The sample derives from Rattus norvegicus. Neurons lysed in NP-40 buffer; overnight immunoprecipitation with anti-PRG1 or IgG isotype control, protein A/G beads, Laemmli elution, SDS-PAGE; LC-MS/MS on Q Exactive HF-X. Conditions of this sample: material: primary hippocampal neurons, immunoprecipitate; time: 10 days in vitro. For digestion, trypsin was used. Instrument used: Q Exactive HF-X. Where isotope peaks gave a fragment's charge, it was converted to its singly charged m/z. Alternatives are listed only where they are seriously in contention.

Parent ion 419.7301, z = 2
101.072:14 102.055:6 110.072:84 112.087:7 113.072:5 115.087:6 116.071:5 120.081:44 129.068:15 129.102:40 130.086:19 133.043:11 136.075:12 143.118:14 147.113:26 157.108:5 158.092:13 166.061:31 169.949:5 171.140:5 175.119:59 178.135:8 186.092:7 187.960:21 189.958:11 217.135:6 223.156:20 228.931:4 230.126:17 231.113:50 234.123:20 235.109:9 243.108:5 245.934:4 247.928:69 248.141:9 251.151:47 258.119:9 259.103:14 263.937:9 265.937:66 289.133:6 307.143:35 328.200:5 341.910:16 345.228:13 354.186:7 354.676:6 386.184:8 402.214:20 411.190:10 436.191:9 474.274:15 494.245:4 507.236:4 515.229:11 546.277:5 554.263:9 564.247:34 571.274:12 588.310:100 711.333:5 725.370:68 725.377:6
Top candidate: LHNELGR, probability 0.95
Modified residues: none
Chemical formula: C35H59N13O11
Bond coverage: 5 of 6
Stretches of unproven order: L5-G6
Fragment annotation: 588.31 = y5, 110.07 = imm H, 725.37 = y6, 175.12 = y1, 251.15 = b2, 223.16 = a2, 474.27 = y4, 345.23 = y3, 158.09 = y1-NH3, 571.27 = y5-NH3, 112.09 = imm R-NH3, 354.19 = y6-H2O++, 102.06 = imm E, 354.68 = y6-NH3++, 328.20 = y3-NH3, 157.11 = y1-H2O, 494.25 = b4